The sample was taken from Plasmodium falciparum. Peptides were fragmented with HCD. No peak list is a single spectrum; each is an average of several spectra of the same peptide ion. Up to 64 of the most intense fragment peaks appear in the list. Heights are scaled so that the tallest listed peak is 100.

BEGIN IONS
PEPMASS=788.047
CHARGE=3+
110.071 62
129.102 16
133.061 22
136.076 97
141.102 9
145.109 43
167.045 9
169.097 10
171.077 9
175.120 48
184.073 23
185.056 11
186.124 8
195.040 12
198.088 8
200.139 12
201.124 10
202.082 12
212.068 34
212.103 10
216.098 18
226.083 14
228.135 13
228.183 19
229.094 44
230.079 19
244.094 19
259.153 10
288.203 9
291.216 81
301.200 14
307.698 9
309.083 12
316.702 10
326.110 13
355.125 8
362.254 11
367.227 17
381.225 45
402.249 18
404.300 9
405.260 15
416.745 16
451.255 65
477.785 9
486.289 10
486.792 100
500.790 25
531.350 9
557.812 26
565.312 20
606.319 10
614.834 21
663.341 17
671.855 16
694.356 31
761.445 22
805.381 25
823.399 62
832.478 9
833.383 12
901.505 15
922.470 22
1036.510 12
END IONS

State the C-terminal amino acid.
Arginine, written R.

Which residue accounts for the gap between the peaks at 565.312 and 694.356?
Delta = 129.044; match: glutamate (E) (residue mass 129.043).

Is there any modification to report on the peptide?
Yes, report an iTRAQ 4-plex tag on the N-terminus, an iTRAQ 4-plex tag on K1 and phosphorylation on S6.

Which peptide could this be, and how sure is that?
[+144.1021]-K[+144.1021]NTEAS[+79.9663]VNNNVEENYLR
ID confidence: 98%

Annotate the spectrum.
ion	m/z
imm Y	136.08
intact tag	145.11
y1	175.12
internal-NT-H2O	198.09
internal-NT	216.10
internal-EN-H2O	226.08
internal-NN	229.09
internal-EN	244.09
y2	288.20
b3-H2O²⁺	307.70
b3²⁺	316.70
b4²⁺	381.23
b5²⁺	416.75
b7-H3PO4²⁺	500.79
b2	531.35
b8-H3PO4²⁺	557.81
y4	565.31
b9-H3PO4²⁺	614.83
b10-H3PO4²⁺	671.86
y5	694.36
b4	761.45
y6-H2O	805.38
y6	823.40
b5	832.48
b6-H3PO4	901.51
y7	922.47
y8	1036.51

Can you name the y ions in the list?
y1, y2, y4, y5, y6, y7 and y8.